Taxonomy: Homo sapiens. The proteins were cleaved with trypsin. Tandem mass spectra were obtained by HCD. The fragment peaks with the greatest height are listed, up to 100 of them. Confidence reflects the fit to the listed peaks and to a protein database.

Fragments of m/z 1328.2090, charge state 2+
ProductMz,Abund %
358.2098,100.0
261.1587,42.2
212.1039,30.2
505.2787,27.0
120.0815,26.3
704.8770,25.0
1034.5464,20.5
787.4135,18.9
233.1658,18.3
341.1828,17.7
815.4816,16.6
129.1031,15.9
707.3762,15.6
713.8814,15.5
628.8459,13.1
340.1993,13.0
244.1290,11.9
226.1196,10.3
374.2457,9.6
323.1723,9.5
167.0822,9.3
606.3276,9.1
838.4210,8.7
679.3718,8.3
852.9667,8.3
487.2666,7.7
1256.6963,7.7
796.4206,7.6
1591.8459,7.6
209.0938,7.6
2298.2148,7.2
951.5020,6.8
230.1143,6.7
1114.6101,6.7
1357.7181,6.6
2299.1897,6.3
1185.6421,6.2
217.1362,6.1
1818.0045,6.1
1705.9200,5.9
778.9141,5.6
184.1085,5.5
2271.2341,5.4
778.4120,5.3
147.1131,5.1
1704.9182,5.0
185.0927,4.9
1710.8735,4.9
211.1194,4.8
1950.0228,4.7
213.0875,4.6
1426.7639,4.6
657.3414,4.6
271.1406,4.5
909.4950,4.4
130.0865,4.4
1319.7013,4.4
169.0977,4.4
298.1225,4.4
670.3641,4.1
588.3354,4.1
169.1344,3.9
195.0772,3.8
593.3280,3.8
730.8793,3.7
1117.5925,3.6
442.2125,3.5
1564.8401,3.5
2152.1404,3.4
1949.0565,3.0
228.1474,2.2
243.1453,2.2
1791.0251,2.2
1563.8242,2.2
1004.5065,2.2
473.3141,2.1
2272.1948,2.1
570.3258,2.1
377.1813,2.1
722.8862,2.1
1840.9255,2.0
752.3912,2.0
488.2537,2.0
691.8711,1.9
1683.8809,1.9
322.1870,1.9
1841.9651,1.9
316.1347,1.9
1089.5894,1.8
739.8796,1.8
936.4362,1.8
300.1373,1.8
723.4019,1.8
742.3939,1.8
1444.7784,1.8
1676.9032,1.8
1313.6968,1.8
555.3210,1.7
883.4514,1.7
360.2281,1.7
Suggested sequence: LFIVDARPAMAATSFILMTTFPNK - 99%
Formula: C123H195N29O32S2
Share of listed intensity explained: 74%
Protein: NSFL1 cofactor p47 (NSFL1C, Q9UNZ2)
Location: 323-346
Organism: Homo sapiens
Measured neutral mass: 2654.403 Da
Stretches of unproven order: L1-F2, A6-R7, P8-M10, P22-N23
Matched peaks: 358.2098: y(3), 261.1587: b(2), 212.1039: int(PN), 505.2787: y(4), 120.0815: imm. F, 1034.5464: y(19) 2+, 787.4135: b(15)-H2O 2+, 233.1658: a(2), 341.1828: y(3)-NH3, 815.4816: b(7), 129.1031: y(1)-H2O, 707.3762: y(6), 713.8814: b(14)-H2O 2+, 628.8459: b(12) 2+, 340.1993: y(3)-H2O, 244.1290: y(2)-NH3, 374.2457: b(3), 606.3276: y(5), 838.4210: y(7), 679.3718: b(13) 2+, 852.9667: b(16) 2+, 487.2666: y(4)-H2O, 1256.6963: b(12), 796.4206: b(15) 2+, 1591.8459: b(15), 2298.2148: b(21), 951.5020: y(8), 1114.6101: b(10), 1185.6421: b(11), 1818.0045: b(17), 1705.9200: b(16) M+1, 184.1085: int(PN-CO), 147.1131: y(1), 1704.9182: b(16), 1426.7639: b(14)-H2O, 130.0865: y(1)-NH3, 1319.7013: p-NH3 2+, 169.0977: int(PA), 670.3641: b(13)-H2O 2+, 588.3354: b(5), 442.2125: int(PAMAA), 1949.0565: b(18), 228.1474: int(AR), 243.1453: y(2)-H2O, 473.3141: b(4), 570.3258: b(5)-H2O, 722.8862: b(14) 2+, 1840.9255: y(17), 488.2537: y(4)-NH3, 300.1373: int(PAM), 1444.7784: b(14), 360.2281: int(FIV)